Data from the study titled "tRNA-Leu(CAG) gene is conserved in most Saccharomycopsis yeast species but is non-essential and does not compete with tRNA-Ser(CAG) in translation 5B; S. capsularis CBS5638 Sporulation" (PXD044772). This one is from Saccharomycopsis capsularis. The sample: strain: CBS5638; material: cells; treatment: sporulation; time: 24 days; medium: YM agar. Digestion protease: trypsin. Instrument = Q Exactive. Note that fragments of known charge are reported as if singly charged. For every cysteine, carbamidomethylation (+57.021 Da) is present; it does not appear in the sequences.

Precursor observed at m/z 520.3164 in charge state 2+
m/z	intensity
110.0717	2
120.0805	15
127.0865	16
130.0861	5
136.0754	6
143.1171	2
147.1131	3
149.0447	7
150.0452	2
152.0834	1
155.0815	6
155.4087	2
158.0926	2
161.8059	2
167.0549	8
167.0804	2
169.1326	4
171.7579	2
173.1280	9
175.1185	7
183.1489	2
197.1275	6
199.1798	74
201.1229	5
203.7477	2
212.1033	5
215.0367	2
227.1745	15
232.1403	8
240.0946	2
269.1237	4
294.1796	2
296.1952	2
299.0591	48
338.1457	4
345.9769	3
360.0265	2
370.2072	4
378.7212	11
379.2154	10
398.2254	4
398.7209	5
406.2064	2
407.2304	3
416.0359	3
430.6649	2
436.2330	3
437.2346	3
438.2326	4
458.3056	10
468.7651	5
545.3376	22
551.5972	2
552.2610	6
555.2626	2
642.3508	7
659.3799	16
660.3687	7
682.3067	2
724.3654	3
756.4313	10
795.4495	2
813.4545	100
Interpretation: LIGPNSILGR, secure, 99%
Modified residues: none | Elemental formula: C46H82N14O13 | Precursor error: -0.3 ppm | Intensity explained: 64% | Cleavages seen: 7 of 9 | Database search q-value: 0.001 | From protein: Superoxide dismutase [Cu-Zn] (DASC09_023570, A0AAV5QKD6) | Order taken from the database: none
Annotation: internal-GP-CO = 127.0865, internal-GP = 155.0815, y1-NH3 = 158.0926, internal-SI-CO = 173.1280, y1 = 175.1185, a2 = 199.1798, internal-SI = 201.1229, internal-PN = 212.1033, b2 = 227.1745, y2 = 232.1403, internal-GPN = 269.1237, y7-NH3^2+ = 370.2072, y7^2+ = 378.7212, y8-H2O^2+ = 398.2254, y8-NH3^2+ = 398.7209, y8^2+ = 407.2304, y4 = 458.3056, y5 = 545.3376, y6-NH3 = 642.3508, y6 = 659.3799, y7 = 756.4313, y8-H2O = 795.4495, y8 = 813.4545